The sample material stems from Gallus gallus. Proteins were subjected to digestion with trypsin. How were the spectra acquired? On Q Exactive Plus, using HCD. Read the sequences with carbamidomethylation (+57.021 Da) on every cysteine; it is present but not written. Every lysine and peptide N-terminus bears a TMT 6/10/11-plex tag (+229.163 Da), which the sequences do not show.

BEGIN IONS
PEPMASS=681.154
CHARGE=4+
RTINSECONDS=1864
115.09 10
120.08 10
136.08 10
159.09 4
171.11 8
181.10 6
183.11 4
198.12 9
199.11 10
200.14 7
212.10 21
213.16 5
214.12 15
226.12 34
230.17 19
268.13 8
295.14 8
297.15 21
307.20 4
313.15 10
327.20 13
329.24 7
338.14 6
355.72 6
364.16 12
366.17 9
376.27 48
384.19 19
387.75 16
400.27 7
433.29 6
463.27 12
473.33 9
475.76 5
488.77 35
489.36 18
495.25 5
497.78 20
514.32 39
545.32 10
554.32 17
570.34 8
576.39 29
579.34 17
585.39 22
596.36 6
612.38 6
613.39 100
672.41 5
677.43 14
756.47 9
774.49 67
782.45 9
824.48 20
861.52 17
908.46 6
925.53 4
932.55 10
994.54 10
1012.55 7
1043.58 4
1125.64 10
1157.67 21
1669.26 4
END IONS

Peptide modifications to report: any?
Negative.

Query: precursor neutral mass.
The calculation (m/z − 1.00728) × 4 returns 2720.587 Da.

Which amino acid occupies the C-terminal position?
Residue: lysine (K).

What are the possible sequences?
VANVPNTSLIVNIPQASPTSIK
Chance of being right: 99%

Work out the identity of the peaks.
int PT-CO at 171.11, int PT-H2O at 181.10, int PQ-CO at 198.12, int PT at 199.11, int PN at 212.10, int IV at 213.16, int NV at 214.12, int PQ at 226.12, whole tag at 230.17, int PNT-H2O at 295.14, int PQA at 297.15, int PNT at 313.15, int IVN at 327.20, b1 at 329.24, y1 at 376.27, int PQAS at 384.19, y5^2 at 387.75, b2 at 400.27, y2 at 489.36, b3 at 514.32, y9-H2O^2 at 570.34, y3 at 576.39, y9^2 at 579.34, a4 at 585.39, b4-NH3 at 596.36, b4 at 613.39, y4 at 677.43, y5-H2O at 756.47, y5 at 774.49, b6 at 824.48, y6 at 861.52, b7 at 925.53, y7 at 932.55, b8-H2O at 994.54, y8-NH3 at 1043.58, b9 at 1125.64, y9 at 1157.67